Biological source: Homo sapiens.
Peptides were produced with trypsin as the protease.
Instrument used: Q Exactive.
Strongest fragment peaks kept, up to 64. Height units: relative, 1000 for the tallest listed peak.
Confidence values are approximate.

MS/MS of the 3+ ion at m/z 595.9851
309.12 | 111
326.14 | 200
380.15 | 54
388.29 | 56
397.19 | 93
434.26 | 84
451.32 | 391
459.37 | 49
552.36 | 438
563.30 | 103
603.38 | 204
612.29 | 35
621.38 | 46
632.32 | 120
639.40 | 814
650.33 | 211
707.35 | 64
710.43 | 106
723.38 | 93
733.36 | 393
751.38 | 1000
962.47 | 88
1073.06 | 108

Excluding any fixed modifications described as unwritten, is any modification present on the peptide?
Yes. To be listed: a TMTpro tag on the N-terminus and a TMTpro tag on K11.

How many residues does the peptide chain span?
Number of residues: 11.

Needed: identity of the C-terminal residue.
Lysine, K.

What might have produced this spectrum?
[TMTpro]-EESTPNNASTK[TMTpro]
Reliability: confident
Runners-up: -

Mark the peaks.
326.14 is internal-PNN | 434.26 is b(1) | 451.32 is y(1) | 563.30 is b(2) | 621.38 is y(3)-H2O | 632.32 is b(3)-H2O | 639.40 is y(3) | 650.33 is b(3) | 710.43 is y(4) | 723.38 is a(4) | 733.36 is b(4)-H2O | 751.38 is b(4) | 962.47 is b(6)